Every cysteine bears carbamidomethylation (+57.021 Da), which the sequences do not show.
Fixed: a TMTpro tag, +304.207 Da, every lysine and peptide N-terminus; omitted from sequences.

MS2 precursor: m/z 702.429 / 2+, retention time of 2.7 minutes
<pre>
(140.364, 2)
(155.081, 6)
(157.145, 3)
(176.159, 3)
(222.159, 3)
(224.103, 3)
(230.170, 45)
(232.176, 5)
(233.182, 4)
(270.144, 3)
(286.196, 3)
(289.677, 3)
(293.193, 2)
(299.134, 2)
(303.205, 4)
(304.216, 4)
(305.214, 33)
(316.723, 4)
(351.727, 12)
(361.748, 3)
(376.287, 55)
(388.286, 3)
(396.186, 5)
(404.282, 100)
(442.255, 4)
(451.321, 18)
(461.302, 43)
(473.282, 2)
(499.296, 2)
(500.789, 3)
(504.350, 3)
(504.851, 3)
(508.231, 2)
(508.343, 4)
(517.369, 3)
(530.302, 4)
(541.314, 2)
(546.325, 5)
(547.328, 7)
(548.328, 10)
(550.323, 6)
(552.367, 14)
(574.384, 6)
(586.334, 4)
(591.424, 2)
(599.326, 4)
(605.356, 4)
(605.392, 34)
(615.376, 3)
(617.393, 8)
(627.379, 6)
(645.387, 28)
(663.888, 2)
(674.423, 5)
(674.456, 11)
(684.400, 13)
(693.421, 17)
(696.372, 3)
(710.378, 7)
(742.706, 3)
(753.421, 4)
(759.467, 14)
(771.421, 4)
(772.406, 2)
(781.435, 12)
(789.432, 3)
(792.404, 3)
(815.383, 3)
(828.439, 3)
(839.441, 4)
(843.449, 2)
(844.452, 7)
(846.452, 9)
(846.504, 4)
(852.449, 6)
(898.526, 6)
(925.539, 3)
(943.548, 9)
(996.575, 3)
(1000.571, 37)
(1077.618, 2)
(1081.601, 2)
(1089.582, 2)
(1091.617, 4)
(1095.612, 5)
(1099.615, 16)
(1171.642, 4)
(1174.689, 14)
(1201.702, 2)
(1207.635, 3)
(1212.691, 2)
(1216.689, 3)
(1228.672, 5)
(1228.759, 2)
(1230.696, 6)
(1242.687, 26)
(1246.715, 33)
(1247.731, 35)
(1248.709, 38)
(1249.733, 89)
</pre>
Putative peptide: VGPSGPPGK, probability 99%
Elemental formula: C51[13C]14H108N12[15N]4O17 | Calculated monoisotopic mass: 1402.8429 Da | Bonds covered: 8 of 8 | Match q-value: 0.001 | Source protein: Collagen alpha-1(III) chain (COL3A1, P02461) | Species: Homo sapiens | Precursor neutral mass: 1402.843 Da | Peptide ends: one end was not made by the enzyme | Residues whose order the peaks leave open: none
Explained peaks: 404.282 (b1); 376.287 (a1); 461.302 (b2); 1000.571 (y8); 605.392 (y3); 305.214 (tag ion); 645.387 (b4); 451.321 (y1); 693.421 (parent-H2O^2); 759.467 (y5); 684.400 (b5-H2O); 351.727 (y4^2); 943.548 (y7); 617.393 (a4); 627.379 (b4-H2O); 508.343 (y2); 846.504 (y6); 925.539 (y7-H2O); 500.789 (y8^2); 299.134 (int GPSG)

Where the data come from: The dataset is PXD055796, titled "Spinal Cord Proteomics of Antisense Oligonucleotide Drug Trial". Organism of origin: Homo sapiens. Digested with trypsin. Mass spectrometer: Orbitrap Astral. Fragmentation method: HCD.